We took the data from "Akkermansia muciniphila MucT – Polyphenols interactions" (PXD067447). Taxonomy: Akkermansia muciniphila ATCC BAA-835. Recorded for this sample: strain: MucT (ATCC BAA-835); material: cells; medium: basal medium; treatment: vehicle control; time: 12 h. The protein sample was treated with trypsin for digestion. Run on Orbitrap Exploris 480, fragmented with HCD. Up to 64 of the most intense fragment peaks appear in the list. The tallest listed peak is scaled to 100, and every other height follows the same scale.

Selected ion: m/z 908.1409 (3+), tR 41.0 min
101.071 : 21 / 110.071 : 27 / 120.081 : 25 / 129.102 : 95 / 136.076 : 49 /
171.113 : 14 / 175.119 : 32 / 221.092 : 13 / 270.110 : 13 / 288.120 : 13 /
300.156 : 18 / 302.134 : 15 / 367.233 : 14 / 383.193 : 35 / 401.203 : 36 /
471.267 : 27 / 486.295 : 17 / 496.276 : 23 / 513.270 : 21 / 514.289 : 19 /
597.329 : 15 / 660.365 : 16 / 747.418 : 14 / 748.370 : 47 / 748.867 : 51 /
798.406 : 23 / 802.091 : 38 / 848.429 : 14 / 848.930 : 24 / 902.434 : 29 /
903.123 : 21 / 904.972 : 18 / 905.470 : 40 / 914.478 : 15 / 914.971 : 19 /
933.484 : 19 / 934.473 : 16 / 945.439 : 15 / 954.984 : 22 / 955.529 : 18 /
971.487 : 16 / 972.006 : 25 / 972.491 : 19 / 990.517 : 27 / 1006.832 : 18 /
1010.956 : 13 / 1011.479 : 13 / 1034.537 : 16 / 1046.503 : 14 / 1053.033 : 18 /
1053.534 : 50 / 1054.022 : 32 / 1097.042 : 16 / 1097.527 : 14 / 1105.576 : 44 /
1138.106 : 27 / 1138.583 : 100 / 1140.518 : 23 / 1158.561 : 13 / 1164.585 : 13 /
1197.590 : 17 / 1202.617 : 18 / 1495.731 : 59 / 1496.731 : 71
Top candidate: LGETITEAVITVPAYFNDAQRNATK
Posterior probability: 90%
PTMs: none | Formula: C120H192N32O40 | Intensity explained: 44% | Source protein: Chaperone protein DnaK (dnaK, B2UKV6) | Position in protein: 133-157 | Organism: Akkermansia muciniphila | Neutral mass: 2721.401 Da | Residues the ladder does not order: L1-G2, T6-V9, T11-V12, P13-Y15, F16-N22, A23-K25
Matched peaks:
y10: 1164.585
y13: 1495.731
y13²⁺: 748.370
y15²⁺: 848.429
y16²⁺: 904.972
b2: 171.113
b3: 300.156
b4: 401.203
b5: 514.289
b9: 914.478
b22²⁺: 1202.617
y1-H2O: 129.102
b4-H2O: 383.193
b5-H2O: 496.276
b6-H2O: 597.329
a5: 486.295
internal GET-H2O: 270.110
internal GET: 288.120
internal TEA: 302.134
imm. Q: 101.071
imm. F: 120.081
imm. Y: 136.076
y13²⁺ 13C: 748.867
y15²⁺ 13C: 848.930
y13 13C: 1496.731